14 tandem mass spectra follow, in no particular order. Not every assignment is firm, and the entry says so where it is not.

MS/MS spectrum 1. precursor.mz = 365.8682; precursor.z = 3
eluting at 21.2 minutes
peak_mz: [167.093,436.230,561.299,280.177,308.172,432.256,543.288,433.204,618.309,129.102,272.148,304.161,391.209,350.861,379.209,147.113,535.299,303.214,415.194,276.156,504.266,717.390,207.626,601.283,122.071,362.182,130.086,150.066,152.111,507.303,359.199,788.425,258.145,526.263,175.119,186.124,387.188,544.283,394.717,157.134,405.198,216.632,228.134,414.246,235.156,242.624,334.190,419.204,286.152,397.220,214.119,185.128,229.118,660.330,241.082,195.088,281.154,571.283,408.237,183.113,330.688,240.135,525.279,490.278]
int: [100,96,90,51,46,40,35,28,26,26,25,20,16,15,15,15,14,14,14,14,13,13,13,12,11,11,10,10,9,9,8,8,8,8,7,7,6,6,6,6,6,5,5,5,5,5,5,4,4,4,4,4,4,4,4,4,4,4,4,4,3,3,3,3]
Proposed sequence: (+57.02)-HLAGVEERK
Match probability: 0.80
Lower-ranked matches: H(+57.02)LAGVEERK (confidence 0.05)
These differ only in where the modification sits.
Organism: Trichoplusia ni
Fragment ions for the first candidate:
m/z 129.102: y1-H2O
m/z 130.086: y1-NH3
m/z 147.113: y1
m/z 152.111: y2^2
m/z 157.134: internal LA-CO
m/z 167.093: a1
m/z 185.128: internal LA
m/z 195.088: b1
m/z 207.626: y3-H2O^2
m/z 216.632: y3^2
m/z 228.134: internal AGV
m/z 229.118: internal VE
m/z 272.148: y4-H2O^2
m/z 280.177: a2
m/z 281.154: y4^2
m/z 286.152: internal ER
m/z 303.214: y2
m/z 308.172: b2
m/z 330.688: y5^2
m/z 359.199: y6^2
m/z 379.209: b3
m/z 394.717: y7^2
m/z 408.237: a4
m/z 414.246: y3-H2O
m/z 415.194: internal EER
m/z 432.256: y3
m/z 436.230: b4
m/z 507.303: a5
m/z 535.299: b5
m/z 543.288: y4-H2O
m/z 561.299: y4
m/z 717.390: y6
m/z 788.425: y7

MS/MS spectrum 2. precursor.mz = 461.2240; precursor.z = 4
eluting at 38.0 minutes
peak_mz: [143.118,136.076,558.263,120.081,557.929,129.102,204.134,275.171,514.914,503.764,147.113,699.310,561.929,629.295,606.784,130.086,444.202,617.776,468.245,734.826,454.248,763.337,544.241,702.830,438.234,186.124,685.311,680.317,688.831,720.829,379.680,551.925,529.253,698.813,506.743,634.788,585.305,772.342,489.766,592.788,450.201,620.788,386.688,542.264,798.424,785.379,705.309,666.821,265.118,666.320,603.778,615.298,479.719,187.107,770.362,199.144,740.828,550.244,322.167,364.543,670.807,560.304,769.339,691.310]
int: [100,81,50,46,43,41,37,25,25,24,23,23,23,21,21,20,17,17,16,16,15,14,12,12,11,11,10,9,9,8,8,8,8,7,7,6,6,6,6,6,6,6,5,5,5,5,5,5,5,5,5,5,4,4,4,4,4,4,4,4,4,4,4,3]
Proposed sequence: (+57.02)-IEGARSRDDAEFYAGK
Match probability: 0.85
Lower-ranked matches: -
Molecular formula: C78H120N24O28; Calculated mass: 1840.8704 Da; Bonds covered: 8 of 15; Organism: Trichoplusia ni
Fragment ions:
m/z 120.081: immonium F
m/z 129.102: y1-H2O
m/z 130.086: y1-NH3
m/z 136.076: immonium Y
m/z 143.118: a1
m/z 147.113: y1
m/z 186.124: y2-H2O
m/z 187.107: y2-NH3
m/z 204.134: y2
m/z 275.171: y3
m/z 438.234: y4
m/z 514.914: y14^3
m/z 529.253: b9^2
m/z 557.929: y15^3
m/z 558.263: y15^3 iso1
m/z 585.305: y5
m/z 629.295: b11^2
m/z 702.830: b12^2
m/z 785.379: y7

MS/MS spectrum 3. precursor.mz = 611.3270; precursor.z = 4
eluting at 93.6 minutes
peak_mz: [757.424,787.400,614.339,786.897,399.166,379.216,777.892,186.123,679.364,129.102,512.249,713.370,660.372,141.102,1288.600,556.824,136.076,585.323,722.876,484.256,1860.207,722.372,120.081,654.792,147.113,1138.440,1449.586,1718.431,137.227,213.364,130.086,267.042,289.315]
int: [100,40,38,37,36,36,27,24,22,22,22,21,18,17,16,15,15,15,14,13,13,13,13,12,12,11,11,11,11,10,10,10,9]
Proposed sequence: (+57.02)-KVETQSRLIDESELPDWLVK
Match probability: 0.30
Lower-ranked matches: K(+57.02)VETQSRLIDESELPDWLVK (confidence 0.05)
These differ only in where the modification sits.
Fragment ions for the first candidate:
m/z 129.102: y1-H2O
m/z 130.086: y1-NH3
m/z 147.113: y1
m/z 186.123: b1
m/z 379.216: y6^2
m/z 399.166: internal PDW
m/z 512.249: internal LPDW
m/z 556.824: b9^2
m/z 614.339: b10^2
m/z 660.372: y5
m/z 713.370: b12-H2O^2
m/z 722.372: b12^2
m/z 722.876: b12^2 iso1
m/z 757.424: y6
m/z 777.892: b13-H2O^2
m/z 786.897: b13^2
m/z 787.400: b13^2 iso1

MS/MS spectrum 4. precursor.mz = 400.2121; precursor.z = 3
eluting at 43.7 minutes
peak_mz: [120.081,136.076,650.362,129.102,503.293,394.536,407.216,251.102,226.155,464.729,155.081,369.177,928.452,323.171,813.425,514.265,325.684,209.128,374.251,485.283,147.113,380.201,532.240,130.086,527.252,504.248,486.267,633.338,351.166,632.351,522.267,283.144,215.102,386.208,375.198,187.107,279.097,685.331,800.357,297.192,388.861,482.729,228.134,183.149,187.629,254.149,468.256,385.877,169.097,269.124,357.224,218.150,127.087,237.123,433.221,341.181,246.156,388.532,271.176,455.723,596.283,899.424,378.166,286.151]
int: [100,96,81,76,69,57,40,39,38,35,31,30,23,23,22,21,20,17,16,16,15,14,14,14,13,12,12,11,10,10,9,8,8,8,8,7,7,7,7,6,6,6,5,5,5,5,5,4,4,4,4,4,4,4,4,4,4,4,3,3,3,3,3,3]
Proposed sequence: (+43.01)-KVDYFERAK
Match probability: 0.85
Lower-ranked matches: -
Molecular formula: C54H83N15O16; Calculated mass: 1197.6142 Da; Bonds covered: 8 of 8; Organism: Trichoplusia ni
Fragment ions:
m/z 120.081: immonium F
m/z 127.087: b2-H2O^2
m/z 129.102: y1-H2O
m/z 130.086: y1-NH3
m/z 136.076: immonium Y
m/z 147.113: y1
m/z 187.107: internal VD-CO
m/z 187.629: y3^2
m/z 215.102: internal VD
m/z 218.150: y2
m/z 251.102: internal DY-CO
m/z 254.149: b2-NH3
m/z 271.176: b2
m/z 279.097: internal DY
m/z 286.151: internal ER
m/z 325.684: y5^2
m/z 357.224: y3-NH3
m/z 369.177: b3-NH3
m/z 374.251: y3
m/z 378.166: internal VDY
m/z 386.208: b3
m/z 394.536: p-NH3^3
m/z 407.216: y6^2
m/z 433.221: internal FER
m/z 455.723: y7-H2O^2
m/z 464.729: y7^2
m/z 482.729: b7-NH3^2
m/z 485.283: y4-H2O
m/z 486.267: y4-NH3
m/z 503.293: y4
m/z 514.265: y8^2
m/z 532.240: b4-NH3
m/z 596.283: internal YFER
m/z 632.351: y5-H2O
m/z 633.338: y5-NH3
m/z 650.362: y5
m/z 813.425: y6
m/z 928.452: y7

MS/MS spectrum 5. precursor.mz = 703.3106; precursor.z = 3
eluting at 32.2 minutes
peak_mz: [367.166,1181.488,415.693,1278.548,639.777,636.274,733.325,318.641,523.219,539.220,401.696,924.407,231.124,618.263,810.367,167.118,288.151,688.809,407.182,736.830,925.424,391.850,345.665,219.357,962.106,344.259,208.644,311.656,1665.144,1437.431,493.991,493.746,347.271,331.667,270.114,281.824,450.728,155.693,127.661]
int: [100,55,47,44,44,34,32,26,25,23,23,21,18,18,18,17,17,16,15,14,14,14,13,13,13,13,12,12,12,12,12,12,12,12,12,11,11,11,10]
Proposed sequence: (+43.01)-DKHDPPPPPC(+57.02)NSTVDC(+57.02)TK
Match probability: 0.40
Lower-ranked matches: -
Fragment ions:
m/z 270.114: b4^2
m/z 318.641: b5^2
m/z 367.166: b6^2
m/z 407.182: b7-NH3^2
m/z 415.693: b7^2
m/z 523.219: y4
m/z 539.220: b4
m/z 618.263: b5-H2O
m/z 636.274: b5
m/z 639.777: y11^2
m/z 733.325: b6
m/z 736.830: y13^2
m/z 810.367: y7
m/z 924.407: y8
m/z 1181.488: y10
m/z 1278.548: y11

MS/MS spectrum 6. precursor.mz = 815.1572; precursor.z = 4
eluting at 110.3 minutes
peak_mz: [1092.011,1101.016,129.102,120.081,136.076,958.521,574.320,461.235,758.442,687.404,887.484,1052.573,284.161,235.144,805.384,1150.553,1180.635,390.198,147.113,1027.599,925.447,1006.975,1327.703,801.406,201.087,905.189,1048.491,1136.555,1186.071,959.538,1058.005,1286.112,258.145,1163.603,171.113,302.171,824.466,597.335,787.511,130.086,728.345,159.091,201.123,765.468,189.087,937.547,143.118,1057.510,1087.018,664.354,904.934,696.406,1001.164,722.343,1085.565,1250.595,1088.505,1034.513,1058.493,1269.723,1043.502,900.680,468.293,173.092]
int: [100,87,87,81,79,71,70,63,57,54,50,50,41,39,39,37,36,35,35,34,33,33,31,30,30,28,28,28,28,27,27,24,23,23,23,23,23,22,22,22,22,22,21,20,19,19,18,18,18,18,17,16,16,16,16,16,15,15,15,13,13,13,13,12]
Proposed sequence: VTFRDE(+57.02)PGEGSGVARSFYTSVAEALLANEK
Match probability: 0.30
Lower-ranked matches: VTFRD(+57.02)EPGEGSGVARSFYTSVAEALLANEK (confidence 0.20)
These differ only in where the modification sits.
Fragment ions for the first candidate:
m/z 120.081: immonium F
m/z 129.102: y1-H2O
m/z 130.086: y1-NH3
m/z 136.076: immonium Y
m/z 143.118: internal VA-CO
m/z 147.113: y1
m/z 171.113: internal VA
m/z 173.092: internal AE-CO
m/z 189.087: internal TS
m/z 201.087: internal AE
m/z 201.123: b2
m/z 258.145: y2-H2O
m/z 390.198: y3
m/z 461.235: y4
m/z 574.320: y5
m/z 687.404: y6
m/z 758.442: y7
m/z 805.384: b6
m/z 887.484: y8
m/z 925.447: b17^2
m/z 958.521: y9
m/z 1006.975: b18^2
m/z 1048.491: b19-H2O^2
m/z 1057.510: b19^2
m/z 1058.005: b19^2 iso1
m/z 1085.565: y21^2
m/z 1088.505: b9
m/z 1092.011: b20-H2O^2
m/z 1101.016: b20^2
m/z 1150.553: b21^2
m/z 1186.071: b22^2
m/z 1250.595: b23^2
m/z 1286.112: b24^2

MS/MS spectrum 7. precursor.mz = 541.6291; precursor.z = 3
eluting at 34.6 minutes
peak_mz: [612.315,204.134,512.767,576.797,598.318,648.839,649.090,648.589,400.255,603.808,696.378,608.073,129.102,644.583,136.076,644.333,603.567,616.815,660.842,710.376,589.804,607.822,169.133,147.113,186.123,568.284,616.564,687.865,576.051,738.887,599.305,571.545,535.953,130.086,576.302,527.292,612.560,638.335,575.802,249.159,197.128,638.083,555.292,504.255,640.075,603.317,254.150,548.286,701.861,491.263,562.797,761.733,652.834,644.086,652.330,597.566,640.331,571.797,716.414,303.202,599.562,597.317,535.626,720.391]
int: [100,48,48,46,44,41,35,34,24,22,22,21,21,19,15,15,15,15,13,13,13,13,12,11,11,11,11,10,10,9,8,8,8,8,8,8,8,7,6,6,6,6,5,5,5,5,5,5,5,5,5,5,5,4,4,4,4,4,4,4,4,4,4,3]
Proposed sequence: not identified

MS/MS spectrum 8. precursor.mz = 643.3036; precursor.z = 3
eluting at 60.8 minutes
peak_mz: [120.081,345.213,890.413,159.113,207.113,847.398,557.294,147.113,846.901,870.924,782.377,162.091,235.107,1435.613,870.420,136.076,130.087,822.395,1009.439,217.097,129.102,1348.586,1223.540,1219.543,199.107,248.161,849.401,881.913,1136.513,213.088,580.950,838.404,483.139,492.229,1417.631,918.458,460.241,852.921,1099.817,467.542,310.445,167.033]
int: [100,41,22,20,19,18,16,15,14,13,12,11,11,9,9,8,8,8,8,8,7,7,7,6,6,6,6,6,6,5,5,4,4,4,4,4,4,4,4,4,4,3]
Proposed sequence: FSEGERVLC(+57.02)YEPDPTK selected as M+1
Match probability: 0.99
Lower-ranked matches: -
Molecular formula: C84H127N21O29S; Calculated mass: 1925.8829 Da; Bonds covered: 10 of 15; Organism: Trichoplusia ni
Fragment ions:
m/z 120.081: immonium F
m/z 129.102: y1-H2O
m/z 130.087: y1-NH3
m/z 136.076: immonium Y
m/z 147.113: y1
m/z 199.107: internal PT
m/z 207.113: a2
m/z 213.088: internal PD
m/z 217.097: b2-H2O
m/z 235.107: b2
m/z 248.161: y2
m/z 345.213: y3
m/z 460.241: y4
m/z 557.294: y5
m/z 782.377: y13^2
m/z 846.901: y14^2
m/z 847.398: y14^2 iso1
m/z 849.401: y7
m/z 890.413: y15^2
m/z 1009.439: y8

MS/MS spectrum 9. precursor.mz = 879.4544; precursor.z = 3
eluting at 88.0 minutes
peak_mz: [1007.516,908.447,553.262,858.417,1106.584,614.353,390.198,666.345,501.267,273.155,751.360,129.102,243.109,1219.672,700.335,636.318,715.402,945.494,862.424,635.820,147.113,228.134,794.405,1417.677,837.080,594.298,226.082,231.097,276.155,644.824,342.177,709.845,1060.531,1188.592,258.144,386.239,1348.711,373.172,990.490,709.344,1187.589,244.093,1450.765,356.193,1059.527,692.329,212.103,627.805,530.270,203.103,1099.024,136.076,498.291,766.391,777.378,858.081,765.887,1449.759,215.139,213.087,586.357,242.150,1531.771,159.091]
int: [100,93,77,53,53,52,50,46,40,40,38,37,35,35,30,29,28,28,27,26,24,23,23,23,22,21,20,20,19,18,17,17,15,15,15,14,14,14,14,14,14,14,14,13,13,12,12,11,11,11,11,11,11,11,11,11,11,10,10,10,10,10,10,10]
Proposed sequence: (+57.02)-SKLDITTENQTELVVNQIYNEK
Match probability: 0.50
Lower-ranked matches: SK(+57.02)LDITTENQTELVVNQIYNEK (confidence 0.20)
These differ only in where the modification sits.
Fragment ions for the first candidate:
m/z 129.102: y1-H2O
m/z 136.076: immonium Y
m/z 147.113: y1
m/z 203.103: internal TT
m/z 213.087: internal TE-H2O
m/z 215.139: internal IT
m/z 226.082: internal EN-H2O
m/z 231.097: internal TE
m/z 242.150: internal QI
m/z 243.109: internal NQ
m/z 244.093: internal EN
m/z 258.144: y2-H2O
m/z 273.155: b2
m/z 276.155: y2
m/z 342.177: internal VNQ
m/z 356.193: internal NQI
m/z 373.172: y3-NH3
m/z 386.239: b3
m/z 390.198: y3
m/z 501.267: b4
m/z 530.270: b9^2
m/z 553.262: y4
m/z 586.357: a5
m/z 594.298: b10^2
m/z 614.353: b5
m/z 635.820: b11-H2O^2
m/z 636.318: b11-H2O^2 iso1
m/z 644.824: b11^2
m/z 666.345: y5
m/z 700.335: b12-H2O^2
m/z 709.344: b12^2
m/z 709.845: b12^2 iso1
m/z 715.402: b6
m/z 765.887: b13^2
m/z 766.391: b13^2 iso1
m/z 777.378: y6-NH3
m/z 794.405: y6
m/z 908.447: y7
m/z 945.494: b8
m/z 990.490: y8-NH3
m/z 1007.516: y8
m/z 1059.527: b9
m/z 1060.531: b9 iso1
m/z 1106.584: y9
m/z 1187.589: b10
m/z 1188.592: b10 iso1
m/z 1219.672: y10
m/z 1348.711: y11
m/z 1417.677: b12
m/z 1449.759: y12
m/z 1450.765: y12 iso1

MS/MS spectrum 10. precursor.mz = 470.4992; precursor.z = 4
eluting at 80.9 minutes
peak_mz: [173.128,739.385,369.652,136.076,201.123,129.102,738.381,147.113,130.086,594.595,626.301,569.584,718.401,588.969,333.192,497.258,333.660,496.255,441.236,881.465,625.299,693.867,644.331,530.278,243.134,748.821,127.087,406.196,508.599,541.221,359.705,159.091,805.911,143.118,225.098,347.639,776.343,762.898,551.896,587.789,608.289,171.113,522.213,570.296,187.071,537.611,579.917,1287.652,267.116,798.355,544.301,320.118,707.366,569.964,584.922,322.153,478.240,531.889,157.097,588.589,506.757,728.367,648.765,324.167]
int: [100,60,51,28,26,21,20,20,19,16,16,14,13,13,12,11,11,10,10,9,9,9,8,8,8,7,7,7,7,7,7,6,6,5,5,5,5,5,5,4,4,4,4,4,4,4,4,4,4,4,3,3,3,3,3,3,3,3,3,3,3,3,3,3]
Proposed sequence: LGPSHVLDYLRSETYK selected as M+1
Match probability: 0.99
Lower-ranked matches: -
Molecular formula: C85H132N22O26; Calculated mass: 1876.9683 Da; Bonds covered: 9 of 15
Fragment ions:
m/z 129.102: y1-H2O
m/z 130.086: y1-NH3
m/z 136.076: immonium Y
m/z 143.118: a2
m/z 147.113: y1
m/z 171.113: b2
m/z 322.153: internal PSH
m/z 324.167: internal SHV
m/z 508.599: y12^3
m/z 530.278: y8^2
m/z 537.611: y13^3
m/z 569.964: y14^3
m/z 570.296: y14^3 iso1
m/z 587.789: y9^2
m/z 588.969: y15^3
m/z 644.331: y10^2
m/z 693.867: y11^2
m/z 805.911: y13^2
m/z 1287.652: y10

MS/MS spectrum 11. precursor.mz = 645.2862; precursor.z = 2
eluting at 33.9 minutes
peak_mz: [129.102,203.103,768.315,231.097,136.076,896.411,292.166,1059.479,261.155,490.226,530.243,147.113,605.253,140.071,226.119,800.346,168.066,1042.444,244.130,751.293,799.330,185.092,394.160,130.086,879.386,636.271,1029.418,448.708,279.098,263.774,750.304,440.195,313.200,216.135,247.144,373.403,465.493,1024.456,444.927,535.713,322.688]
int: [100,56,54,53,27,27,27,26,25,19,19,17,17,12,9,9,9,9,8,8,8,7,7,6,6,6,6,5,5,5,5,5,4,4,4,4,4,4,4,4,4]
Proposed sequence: TEYKYDNDNK
Match probability: 0.99
Lower-ranked matches: -
Molecular formula: C55H80N14O22; Calculated mass: 1288.5572 Da; Bonds covered: 7 of 9; Organism: Trichoplusia ni
Fragment ions:
m/z 129.102: y1-H2O
m/z 130.086: y1-NH3
m/z 136.076: immonium Y
m/z 147.113: y1
m/z 203.103: a2
m/z 231.097: b2
m/z 244.130: y2-NH3
m/z 261.155: y2
m/z 279.098: internal YD
m/z 292.166: internal YK
m/z 394.160: b3
m/z 440.195: y7-NH3^2
m/z 448.708: y7^2
m/z 490.226: y4
m/z 530.243: y8^2
m/z 605.253: y5
m/z 750.304: y6-H2O
m/z 751.293: y6-NH3
m/z 768.315: y6
m/z 800.346: b6
m/z 879.386: y7-NH3
m/z 896.411: y7
m/z 1029.418: b8
m/z 1042.444: y8-NH3
m/z 1059.479: y8

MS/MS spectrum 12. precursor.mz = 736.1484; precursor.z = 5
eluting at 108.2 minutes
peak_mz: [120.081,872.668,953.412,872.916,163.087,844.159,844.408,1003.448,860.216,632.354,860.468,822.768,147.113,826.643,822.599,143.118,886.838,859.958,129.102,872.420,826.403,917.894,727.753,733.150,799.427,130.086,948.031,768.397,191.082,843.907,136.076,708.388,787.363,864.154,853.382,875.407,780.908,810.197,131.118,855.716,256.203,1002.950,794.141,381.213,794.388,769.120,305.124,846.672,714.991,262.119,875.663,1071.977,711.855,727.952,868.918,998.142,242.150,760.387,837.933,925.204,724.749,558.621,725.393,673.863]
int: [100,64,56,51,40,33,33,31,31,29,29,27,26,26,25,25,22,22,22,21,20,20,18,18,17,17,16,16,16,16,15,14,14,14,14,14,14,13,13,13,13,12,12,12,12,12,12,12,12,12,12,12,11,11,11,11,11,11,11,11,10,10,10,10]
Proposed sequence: (+43.01)-FNAEVHRAHIFGLHVAEYMRSLEADDEDSFK
Match probability: 0.35
Lower-ranked matches: -
Fragment ions:
m/z 120.081: immonium F
m/z 129.102: y1-H2O
m/z 130.086: y1-NH3
m/z 136.076: immonium Y
m/z 147.113: y1
m/z 163.087: a1
m/z 191.082: b1
m/z 305.124: b2
m/z 381.213: y3
m/z 711.855: b12^2
m/z 768.397: b13^2
m/z 917.894: y15^2
m/z 953.412: y16^2
m/z 1002.950: y17^2

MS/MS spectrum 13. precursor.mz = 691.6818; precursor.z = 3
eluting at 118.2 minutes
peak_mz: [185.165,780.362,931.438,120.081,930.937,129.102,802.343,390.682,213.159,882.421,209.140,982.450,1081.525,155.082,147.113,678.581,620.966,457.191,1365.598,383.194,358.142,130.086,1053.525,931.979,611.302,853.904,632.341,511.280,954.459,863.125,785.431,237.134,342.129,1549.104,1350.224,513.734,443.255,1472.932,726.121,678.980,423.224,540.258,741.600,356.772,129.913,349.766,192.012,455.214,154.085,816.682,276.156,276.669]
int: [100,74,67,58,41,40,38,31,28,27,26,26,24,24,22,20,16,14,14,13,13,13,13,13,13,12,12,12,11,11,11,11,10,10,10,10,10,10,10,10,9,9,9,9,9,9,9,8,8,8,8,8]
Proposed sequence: VIPGLDLDTTFVPMEFEK with a sodium ion in place of a proton (+21.982 Da); the site is not settled
Match probability: 0.40
Lower-ranked matches: -
Fragment ions:
m/z 120.081: immonium F
m/z 129.102: y1-H2O
m/z 130.086: y1-NH3
m/z 147.113: y1
m/z 155.082: internal PG
m/z 185.165: a2
m/z 213.159: b2
m/z 276.156: y2
m/z 358.142: internal PME
m/z 383.194: internal PGLD
m/z 390.682: y6^2
m/z 423.224: y3
m/z 620.966: y16^3
m/z 780.362: y6
m/z 853.904: y14^2
m/z 882.421: y15^2
m/z 930.937: y16^2
m/z 931.438: y16^2 iso1
m/z 1365.598: y11

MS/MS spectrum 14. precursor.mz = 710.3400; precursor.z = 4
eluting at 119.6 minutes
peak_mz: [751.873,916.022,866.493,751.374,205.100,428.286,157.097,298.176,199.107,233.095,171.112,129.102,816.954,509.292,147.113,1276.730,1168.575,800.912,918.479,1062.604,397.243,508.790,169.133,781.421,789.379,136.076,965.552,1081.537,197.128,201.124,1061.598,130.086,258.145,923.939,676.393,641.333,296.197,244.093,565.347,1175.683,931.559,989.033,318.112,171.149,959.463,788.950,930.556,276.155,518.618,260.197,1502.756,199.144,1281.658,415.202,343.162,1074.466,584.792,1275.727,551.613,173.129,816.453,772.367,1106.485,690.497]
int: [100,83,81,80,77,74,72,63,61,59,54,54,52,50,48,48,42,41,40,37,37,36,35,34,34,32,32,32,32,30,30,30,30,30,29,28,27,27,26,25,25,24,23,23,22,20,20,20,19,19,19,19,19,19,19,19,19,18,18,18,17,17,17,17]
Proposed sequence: TMLSLNEMADMVGYLSYHTDHPALK selected as M+1
Match probability: 0.99
Lower-ranked matches: -
Molecular formula: C124H193N31O39S3; Calculated mass: 2836.3234 Da; Bonds covered: 16 of 24; Organism: Trichoplusia ni
Fragment ions:
m/z 129.102: y1-H2O
m/z 130.086: y1-NH3
m/z 136.076: immonium Y
m/z 147.113: y1
m/z 205.100: a2
m/z 233.095: b2
m/z 260.197: y2
m/z 318.112: internal MAD
m/z 415.202: b4-H2O
m/z 428.286: y4
m/z 565.347: y5
m/z 584.792: y10^2
m/z 641.333: y11^2
m/z 751.374: y13^2
m/z 751.873: y13^2 iso1
m/z 781.421: y7
m/z 789.379: b7
m/z 800.912: y14^2
m/z 918.479: y8
m/z 923.939: y16^2
m/z 959.463: y17^2
m/z 1081.537: y9
m/z 1106.485: b10
m/z 1168.575: y10
m/z 1281.658: y11

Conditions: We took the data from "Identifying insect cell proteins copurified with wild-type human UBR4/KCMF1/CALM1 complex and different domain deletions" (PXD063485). Species sampled: Trichoplusia ni. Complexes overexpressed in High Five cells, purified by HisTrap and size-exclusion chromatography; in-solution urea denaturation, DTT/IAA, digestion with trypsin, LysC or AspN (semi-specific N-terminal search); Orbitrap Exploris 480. Recorded for this sample: strain: High Five cells; material: purified recombinant human UBR4/KCMF1/CALM1 complex with copurified insect proteins; extract: HisTrap affinity and size-exclusion purification. Protein digestion was performed with trypsin. Instrument and fragmentation method: Orbitrap Exploris 480, HCD.